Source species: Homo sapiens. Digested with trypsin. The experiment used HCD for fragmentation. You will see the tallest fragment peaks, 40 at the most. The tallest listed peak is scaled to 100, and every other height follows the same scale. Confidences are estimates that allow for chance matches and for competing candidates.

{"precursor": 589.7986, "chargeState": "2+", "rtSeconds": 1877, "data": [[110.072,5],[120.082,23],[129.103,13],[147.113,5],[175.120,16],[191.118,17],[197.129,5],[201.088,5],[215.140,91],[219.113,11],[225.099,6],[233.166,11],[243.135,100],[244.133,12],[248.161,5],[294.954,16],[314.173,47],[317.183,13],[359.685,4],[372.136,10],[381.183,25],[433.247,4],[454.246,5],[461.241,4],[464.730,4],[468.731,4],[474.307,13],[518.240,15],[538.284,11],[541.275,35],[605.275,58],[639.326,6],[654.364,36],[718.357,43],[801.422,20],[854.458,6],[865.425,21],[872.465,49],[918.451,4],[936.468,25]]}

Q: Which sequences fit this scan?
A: LEAFISHM[Oxidation]SK
Chance of being right: 0.99
Other contenders: n/a

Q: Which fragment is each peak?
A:
- 243.135: b_2
- 215.140: a_2
- 605.275: y_5
- 872.465: y_8-CH4SO
- 314.173: b_3
- 718.357: y_6
- 654.364: y_6-CH4SO
- 541.275: y_5-CH4SO
- 381.183: y_3
- 936.468: y_8
- 120.082: imm(F)
- 865.425: y_7
- 191.118: int. AF-CO
- 518.240: y_4
- 317.183: y_3-CH4SO
- 129.103: y_1-H2O
- 219.113: int. AF
- 372.136: int. SHM[Oxidation]
- 225.099: int. SH
- 147.113: y_1
- 110.072: imm(H)
- 454.246: y_4-CH4SO
- 201.088: int. EA
- 468.731: y_8 2+
- 918.451: y_8-H2O
- 359.685: y_6 2+
- 433.247: a_4
- 461.241: b_4

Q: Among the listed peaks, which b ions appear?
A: b2, b3 and b4.